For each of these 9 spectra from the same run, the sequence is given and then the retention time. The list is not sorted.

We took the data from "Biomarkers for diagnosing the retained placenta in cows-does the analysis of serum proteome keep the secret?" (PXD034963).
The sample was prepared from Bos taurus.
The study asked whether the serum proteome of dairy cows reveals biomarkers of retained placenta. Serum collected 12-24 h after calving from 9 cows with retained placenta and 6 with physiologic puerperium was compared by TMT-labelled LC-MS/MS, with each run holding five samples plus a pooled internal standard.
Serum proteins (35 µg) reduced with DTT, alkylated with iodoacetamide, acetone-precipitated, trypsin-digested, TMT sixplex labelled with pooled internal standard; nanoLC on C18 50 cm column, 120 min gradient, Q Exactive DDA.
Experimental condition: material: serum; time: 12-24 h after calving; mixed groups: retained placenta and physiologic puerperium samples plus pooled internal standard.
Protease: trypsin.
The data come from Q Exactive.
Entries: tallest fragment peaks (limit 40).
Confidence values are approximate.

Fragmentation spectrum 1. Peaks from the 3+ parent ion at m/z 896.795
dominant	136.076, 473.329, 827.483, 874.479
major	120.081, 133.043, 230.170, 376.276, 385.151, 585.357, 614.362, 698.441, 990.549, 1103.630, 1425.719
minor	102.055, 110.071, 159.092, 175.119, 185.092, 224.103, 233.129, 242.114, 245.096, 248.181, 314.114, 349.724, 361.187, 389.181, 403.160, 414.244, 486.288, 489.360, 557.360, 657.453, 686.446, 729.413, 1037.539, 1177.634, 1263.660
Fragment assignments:
| m/z | ion |
|---|---|
| 175.119 | y1 |
| 614.362 | y5 |
| 874.479 | y7 |
| 1037.539 | y8 |
| 1425.719 | y12 |
| 486.288 | b3 |
| 585.357 | b4 |
| 698.441 | b5 |
| 827.483 | b6 |
| 990.549 | b7 |
| 1103.630 | b8 |
| 1263.660 | b9 |
| 557.360 | a4 |
| 185.092 | internal PS |
| 224.103 | internal PSG-H2O |
| 242.114 | internal PSG |
| 389.181 | internal PSGF |
| 102.055 | imm. E |
| 120.081 | imm. F |
| 133.043 | imm. C(cam) |
| 136.076 | imm. Y |
| 230.170 | intact tag |
Peptide matches:
1. [TMT6plex]-AGQVLEYLC[Carbamidomethyl]PSGFYPYPTQIR - 0.99
Recorded at 99.8 min

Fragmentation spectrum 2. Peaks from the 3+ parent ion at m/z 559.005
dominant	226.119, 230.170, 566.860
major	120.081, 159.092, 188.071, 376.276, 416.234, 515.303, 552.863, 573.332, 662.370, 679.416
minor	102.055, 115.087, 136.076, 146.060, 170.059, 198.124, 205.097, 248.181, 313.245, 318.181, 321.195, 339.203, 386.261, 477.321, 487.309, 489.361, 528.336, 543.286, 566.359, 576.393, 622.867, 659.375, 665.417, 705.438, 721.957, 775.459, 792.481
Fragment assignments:
| m/z | ion |
|---|---|
| 205.097 | y1 |
| 318.181 | y2 |
| 416.234 | b2 |
| 515.303 | b3 |
| 662.370 | b4 |
| 775.459 | b5 |
| 566.860 | b6++ |
| 679.416 | b8++ |
| 487.309 | a3 |
| 339.203 | internal PQL |
| 102.055 | imm. E |
| 120.081 | imm. F |
| 159.092 | imm. W |
| 230.170 | intact tag |
Peptide matches:
1. [TMT6plex]-GEVFIK[TMT6plex]PQLW - 0.99
Recorded at 92.8 min

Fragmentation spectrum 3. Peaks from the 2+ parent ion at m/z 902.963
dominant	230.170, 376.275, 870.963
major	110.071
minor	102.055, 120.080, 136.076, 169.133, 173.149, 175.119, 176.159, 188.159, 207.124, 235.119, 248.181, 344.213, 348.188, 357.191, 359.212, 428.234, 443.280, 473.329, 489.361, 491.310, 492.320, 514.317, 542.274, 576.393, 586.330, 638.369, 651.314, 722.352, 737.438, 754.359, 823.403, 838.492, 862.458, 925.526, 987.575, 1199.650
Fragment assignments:
| m/z | ion |
|---|---|
| 376.275 | y1 |
| 489.361 | y2 |
| 576.393 | y3 |
| 987.575 | y6 |
| 1199.650 | y8 |
| 428.234 | b2-CH4SO |
| 754.359 | b5-CH4SO |
| 870.963 | precursor-CH4SO++ |
| 120.080 | imm. F |
| 136.076 | imm. Y |
| 230.170 | intact tag |
Peptide matches:
1. [TMT6plex]-M[Oxidation]DNPDTFYSLK[TMT6plex] - 0.99
Recorded at 77.0 min

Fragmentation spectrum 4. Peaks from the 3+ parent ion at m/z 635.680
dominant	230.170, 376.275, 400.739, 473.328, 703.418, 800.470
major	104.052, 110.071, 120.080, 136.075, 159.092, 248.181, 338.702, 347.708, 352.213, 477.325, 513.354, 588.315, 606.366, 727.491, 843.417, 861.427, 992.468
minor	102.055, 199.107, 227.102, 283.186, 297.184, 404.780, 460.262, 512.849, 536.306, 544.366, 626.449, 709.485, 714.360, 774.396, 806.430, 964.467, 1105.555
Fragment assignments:
| m/z | ion |
|---|---|
| 376.275 | y1 |
| 477.325 | y2 |
| 606.366 | y3 |
| 703.418 | y4 |
| 352.213 | y4++ |
| 800.470 | y5 |
| 400.739 | y5++ |
| 460.262 | b2 |
| 588.315 | b3 |
| 774.396 | b4 |
| 861.427 | b5 |
| 992.468 | b6 |
| 1105.555 | b7 |
| 843.417 | b5-H2O |
| 199.107 | internal PE-CO |
| 227.102 | internal PE |
| 102.055 | imm. E |
| 104.052 | imm. M |
| 159.092 | imm. W |
| 230.170 | intact tag |
Peptide matches:
1. [TMT6plex]-TEQWSMLPPETK[TMT6plex] - 0.99
Recorded at 78.8 min

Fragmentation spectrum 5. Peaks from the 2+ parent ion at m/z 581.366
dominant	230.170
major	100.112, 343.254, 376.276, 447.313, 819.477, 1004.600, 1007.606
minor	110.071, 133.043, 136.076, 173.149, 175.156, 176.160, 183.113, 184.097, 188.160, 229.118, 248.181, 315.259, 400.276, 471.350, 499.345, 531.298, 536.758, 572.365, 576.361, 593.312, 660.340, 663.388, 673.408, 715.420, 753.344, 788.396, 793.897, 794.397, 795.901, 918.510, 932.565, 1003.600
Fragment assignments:
| m/z | ion |
|---|---|
| 376.276 | y1 |
| 447.313 | y2 |
| 576.361 | y3 |
| 663.388 | y4 |
| 819.477 | y6 |
| 343.254 | b1 |
| 400.276 | b2 |
| 499.345 | b3 |
| 715.420 | b5 |
| 315.259 | a1 |
| 471.350 | a3 |
| 572.365 | precursor-H2O++ |
| 230.170 | intact tag |
Peptide matches:
1. [TMT6plex]-LGVSEAK[TMT6plex] - 0.99
Recorded at 56.7 min

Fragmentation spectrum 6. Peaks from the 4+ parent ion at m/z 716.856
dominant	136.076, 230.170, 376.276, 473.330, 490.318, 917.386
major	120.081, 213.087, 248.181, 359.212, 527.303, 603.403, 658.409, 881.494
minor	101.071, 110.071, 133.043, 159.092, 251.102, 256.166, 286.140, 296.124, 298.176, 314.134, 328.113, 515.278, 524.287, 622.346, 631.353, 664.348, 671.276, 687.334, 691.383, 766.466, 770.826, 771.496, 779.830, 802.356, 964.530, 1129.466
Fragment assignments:
| m/z | ion |
|---|---|
| 376.276 | y1 |
| 490.318 | y2 |
| 603.403 | y3 |
| 766.466 | y4 |
| 881.494 | y5 |
| 359.212 | b1 |
| 527.303 | b3 |
| 687.334 | b4 |
| 802.356 | b5 |
| 917.386 | b6 |
| 1129.466 | b8 |
| 213.087 | internal DP |
| 256.166 | internal AAL |
| 286.140 | internal AVD |
| 296.124 | internal PDT-H2O |
| 314.134 | internal PDT |
| 328.113 | internal DDP |
| 101.071 | imm. Q |
| 133.043 | imm. C(cam) |
| 136.076 | imm. Y |
| 230.170 | intact tag |
Peptide matches:
1. [TMT6plex]-EPAC[Carbamidomethyl]DDPDTEQAALAAVDYINK[TMT6plex] - 0.99
Recorded at 89.8 min

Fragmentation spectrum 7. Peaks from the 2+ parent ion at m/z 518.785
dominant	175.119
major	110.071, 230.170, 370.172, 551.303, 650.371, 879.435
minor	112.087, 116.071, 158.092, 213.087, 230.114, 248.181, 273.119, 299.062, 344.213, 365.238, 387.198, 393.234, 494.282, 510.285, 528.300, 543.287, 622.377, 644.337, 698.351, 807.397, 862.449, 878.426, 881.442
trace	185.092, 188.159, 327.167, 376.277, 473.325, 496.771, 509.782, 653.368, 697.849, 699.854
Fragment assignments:
| m/z | ion |
|---|---|
| 175.119 | y1 |
| 387.198 | y3 |
| 543.287 | y5 |
| 644.337 | y6 |
| 393.234 | b1 |
| 494.282 | b2 |
| 551.303 | b3 |
| 650.371 | b4 |
| 862.449 | b6 |
| 158.092 | y1-NH3 |
| 273.119 | y2-NH3 |
| 370.172 | y3-NH3 |
| 365.238 | a1 |
| 622.377 | a4 |
| 509.782 | precursor-H2O++ |
| 185.092 | internal PD-CO |
| 213.087 | internal PD |
| 112.087 | imm. R-NH3 |
| 230.170 | intact tag |
| 510.285 | precursor-H2O++ M+1 |
Peptide matches:
1. [TMT6plex]-YTGVPDR - 0.99
Recorded at 48.1 min

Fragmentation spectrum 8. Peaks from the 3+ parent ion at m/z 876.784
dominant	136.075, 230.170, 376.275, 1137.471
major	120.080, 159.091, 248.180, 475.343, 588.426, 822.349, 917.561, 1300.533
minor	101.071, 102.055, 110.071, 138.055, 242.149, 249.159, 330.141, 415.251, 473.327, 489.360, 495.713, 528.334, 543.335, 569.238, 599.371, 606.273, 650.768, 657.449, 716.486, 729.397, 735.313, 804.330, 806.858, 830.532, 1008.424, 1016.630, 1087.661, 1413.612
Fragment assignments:
| m/z | ion |
|---|---|
| 376.275 | y1 |
| 475.343 | y2 |
| 588.426 | y3 |
| 716.486 | y4 |
| 830.532 | y5 |
| 917.561 | y6 |
| 1016.630 | y7 |
| 1087.661 | y8 |
| 606.273 | b3 |
| 735.313 | b4 |
| 822.349 | b5 |
| 1008.424 | b6 |
| 1137.471 | b7 |
| 1300.533 | b8 |
| 1413.612 | b9 |
| 242.149 | internal LQ |
| 330.141 | internal SNQ |
| 101.071 | imm. Q |
| 102.055 | imm. E |
| 136.075 | imm. Y |
| 159.091 | imm. W |
| 230.170 | intact tag |
Peptide matches:
1. [TMT6plex]-C[Carbamidomethyl]TDESWEYLQAVSNQLVK[TMT6plex] - 0.99
Recorded at 98.8 min

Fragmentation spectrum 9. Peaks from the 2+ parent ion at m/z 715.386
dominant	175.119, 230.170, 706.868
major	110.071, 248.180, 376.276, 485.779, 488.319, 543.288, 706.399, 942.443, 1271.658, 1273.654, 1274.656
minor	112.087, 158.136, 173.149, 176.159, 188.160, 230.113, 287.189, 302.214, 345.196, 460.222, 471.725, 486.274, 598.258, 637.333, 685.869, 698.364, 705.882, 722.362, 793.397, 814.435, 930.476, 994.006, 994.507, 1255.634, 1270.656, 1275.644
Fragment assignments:
| m/z | ion |
|---|---|
| 175.119 | y1 |
| 488.319 | y4 |
| 814.435 | y7 |
| 485.779 | y8++ |
| 543.288 | y9++ |
| 345.196 | b1 |
| 460.222 | b2 |
| 942.443 | b6 |
| 471.725 | b6++ |
| 1255.634 | b9 |
| 706.868 | precursor-NH3++ |
| 112.087 | imm. R-NH3 |
| 230.170 | intact tag |
Peptide matches:
1. [TMT6plex]-DDRPNDLSLR - 0.95
Recorded at 50.1 min